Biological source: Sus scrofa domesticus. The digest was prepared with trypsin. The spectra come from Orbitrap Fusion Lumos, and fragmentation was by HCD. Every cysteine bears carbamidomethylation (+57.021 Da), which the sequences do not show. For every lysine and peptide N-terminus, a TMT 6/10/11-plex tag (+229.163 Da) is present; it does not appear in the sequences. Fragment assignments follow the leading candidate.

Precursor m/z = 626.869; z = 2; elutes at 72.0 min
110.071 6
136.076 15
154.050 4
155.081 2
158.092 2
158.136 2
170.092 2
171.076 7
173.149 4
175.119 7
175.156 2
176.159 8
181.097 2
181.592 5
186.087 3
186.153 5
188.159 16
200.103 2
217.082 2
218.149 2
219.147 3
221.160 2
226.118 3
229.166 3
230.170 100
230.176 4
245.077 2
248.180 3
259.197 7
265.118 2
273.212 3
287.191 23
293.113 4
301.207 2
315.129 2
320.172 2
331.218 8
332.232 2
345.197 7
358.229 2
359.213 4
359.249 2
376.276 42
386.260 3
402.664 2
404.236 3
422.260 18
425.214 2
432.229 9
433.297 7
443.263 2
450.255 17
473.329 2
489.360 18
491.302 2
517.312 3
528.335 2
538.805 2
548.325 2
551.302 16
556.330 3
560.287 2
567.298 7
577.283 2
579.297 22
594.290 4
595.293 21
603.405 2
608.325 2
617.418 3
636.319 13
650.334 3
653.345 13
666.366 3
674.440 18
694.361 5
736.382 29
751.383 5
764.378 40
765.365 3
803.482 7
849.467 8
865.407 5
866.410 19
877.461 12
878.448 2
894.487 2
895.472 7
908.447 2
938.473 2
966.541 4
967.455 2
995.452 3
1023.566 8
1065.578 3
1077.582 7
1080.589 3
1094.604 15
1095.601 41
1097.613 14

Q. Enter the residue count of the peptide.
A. The peptide has 7 residues.

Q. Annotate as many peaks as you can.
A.
376.276 → y1 +K
489.360 → y2 +L
617.418 → y3 +Q
674.440 → y4 +G
803.482 → y5 +E
966.541 → y6 +Y
287.191 → b1 +G
450.255 → b2 +Y
579.297 → b3 +E
636.319 → b4 +G
764.378 → b5 +Q
877.461 → b6 +L
359.249 → y1-NH3
259.197 → a1
422.260 → a2
551.302 → a3
608.325 → a4
736.382 → a5
849.467 → a6
315.129 → int. EGQ
136.076 → imm. Y
230.170 → intact tag

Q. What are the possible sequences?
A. GYEGQLK (confidence 99%)

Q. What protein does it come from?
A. EMILIN-2 (EMILIN2, A0A0B8RTQ8), residues 213 to 219.

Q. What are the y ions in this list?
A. y1, y2, y3, y4, y5 and y6.